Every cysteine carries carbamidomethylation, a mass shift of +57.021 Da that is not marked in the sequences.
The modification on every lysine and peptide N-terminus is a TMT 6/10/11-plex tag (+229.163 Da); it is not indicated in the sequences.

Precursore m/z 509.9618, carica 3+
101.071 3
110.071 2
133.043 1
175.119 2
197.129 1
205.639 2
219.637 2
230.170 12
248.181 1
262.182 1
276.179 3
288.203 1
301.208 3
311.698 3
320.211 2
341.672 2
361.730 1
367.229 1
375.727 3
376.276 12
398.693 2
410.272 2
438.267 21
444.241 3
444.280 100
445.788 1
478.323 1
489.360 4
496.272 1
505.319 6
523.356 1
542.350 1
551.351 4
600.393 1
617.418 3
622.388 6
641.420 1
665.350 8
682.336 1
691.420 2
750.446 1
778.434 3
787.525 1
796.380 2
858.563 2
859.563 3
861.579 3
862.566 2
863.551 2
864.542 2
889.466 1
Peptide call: AHIAQLCEK
Confidence: very strong, 99%
Molecular formula: C61[13C]8H116N16[15N]2O18S | Monoisotopic mass: 1526.8645 Da | Intensity explained: 39% | Cleavages seen: 8 of 8 | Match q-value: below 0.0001 | Protein match: Clathrin heavy chain 1 (Cltc, P11442) | Position in protein: 611-619 | Taxon: Rattus norvegicus | Measured neutral mass: 1526.864 Da | Residues the ladder does not order: none
Ions assigned:
Imm-Q: 101.071
Imm-H: 110.071
Imm-C(cam): 133.043
b2^2+: 219.637
tag ion: 230.170
b3^2+: 276.179
b1: 301.208
b4^2+: 311.698
b5^2+: 375.727
y1: 376.276
a2: 410.272
b2: 438.267
y2: 505.319
a3: 523.356
b3: 551.351
b4: 622.388
y3: 665.350
b5: 750.446
y4: 778.434
y5-NH3: 889.466

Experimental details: The sample derives from Rattus norvegicus. Sample details: strain: INS-1E; material: cell lysate; medium: Krebs-Ringer bicarbonate HEPES buffer; multiplexed conditions: high glucose 16.7 mM and low glucose 2.5 mM at 5, 30 and 60 min. Proteins were digested with trypsin. Run on LTQ Orbitrap Elite.